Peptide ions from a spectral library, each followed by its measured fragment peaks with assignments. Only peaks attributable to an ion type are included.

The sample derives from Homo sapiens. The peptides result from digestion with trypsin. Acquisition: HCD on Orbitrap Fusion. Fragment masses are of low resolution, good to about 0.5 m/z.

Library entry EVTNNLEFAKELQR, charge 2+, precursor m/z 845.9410
[175.1 20] <y1>
[201.1 35] <a2>
[229.2 23] <b2>
[303.2 11] <y2>
[312.2 10] <b3-H2O>
[330.2 22] <b3>
[416.3 24] <y3>
[545.3 41] <y4>
[558.4 13] <b5>
[567.5 11] <y9^2+>
[624.6 20] <y10^2+>
[654.3 12] <b6-NH3>
[673.5 31] <y5>
[681.6 34] <y11^2+>
[732.1 100] <y12^2+>
[744.5 52] <y6>
[745.5 14] <y6 M+1>
[781.6 11] <y13^2+>
[782.4 27] <b7-H2O>
[837.3 89] <parent-H2O^2+>
[891.6 76] <y7>
[892.6 22] <y7 M+1>
[1002.7 11] <y8-H2O>
[1020.6 94] <y8>
[1021.6 38] <y8 M+1>
[1133.7 38] <y9>
[1134.7 20] <y9 M+1>
[1247.7 33] <y10>
[1248.7 13] <y10 M+1>
[1361.8 18] <y11>
[1462.8 18] <y12>
[1463.9 10] <y12 M+1>
Confidence in the match: very high